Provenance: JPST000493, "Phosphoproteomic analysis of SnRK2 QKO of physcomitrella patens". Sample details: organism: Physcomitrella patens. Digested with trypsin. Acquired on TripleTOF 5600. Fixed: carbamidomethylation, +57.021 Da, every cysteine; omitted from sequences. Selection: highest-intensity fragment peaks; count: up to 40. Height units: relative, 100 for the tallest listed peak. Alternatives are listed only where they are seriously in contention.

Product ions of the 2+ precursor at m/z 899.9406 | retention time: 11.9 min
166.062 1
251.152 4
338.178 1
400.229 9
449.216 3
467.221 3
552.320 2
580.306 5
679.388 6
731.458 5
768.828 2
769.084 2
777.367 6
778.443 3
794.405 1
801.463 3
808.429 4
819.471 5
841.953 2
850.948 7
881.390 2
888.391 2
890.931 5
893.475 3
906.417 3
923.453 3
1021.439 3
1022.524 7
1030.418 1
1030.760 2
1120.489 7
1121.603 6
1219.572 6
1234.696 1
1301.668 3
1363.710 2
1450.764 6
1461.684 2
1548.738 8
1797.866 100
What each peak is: 400.229 is y(4), 777.367 is y(7) +PVT(+79.97), 906.417 is y(8) +E, 1021.439 is y(9) +D, 1120.489 is y(10) +V, 1219.572 is y(11) +V, 1461.684 is y(13) +EI, 1548.738 is y(14) +S, 251.152 is b(2) +IH, 338.178 is b(3) +S, 467.221 is b(4) +E, 580.306 is b(5) +I, 679.388 is b(6) +V, 778.443 is b(7) +V, 893.475 is b(8) +D, 1022.524 is b(9) +E, 808.429 is y(8)-H3PO4, 888.391 is y(8)-H2O, 923.453 is y(9)-H3PO4, 1121.603 is y(11)-H3PO4, 1234.696 is y(12)-H3PO4, 1363.710 is y(13)-H3PO4, 1450.764 is y(14)-H3PO4, 794.405 is y(15)-H3PO4^2, 449.216 is b(4)-H2O, 1301.668 is b(12)-H3PO4, 850.948 is prec-H3PO4^2, 890.931 is prec-H2O^2
Best match: IHSEIVVDEPVT(+79.97)PAGR (prob. 0.99)
Calculated mass: 1797.8662 Da; Explained intensity: 48%; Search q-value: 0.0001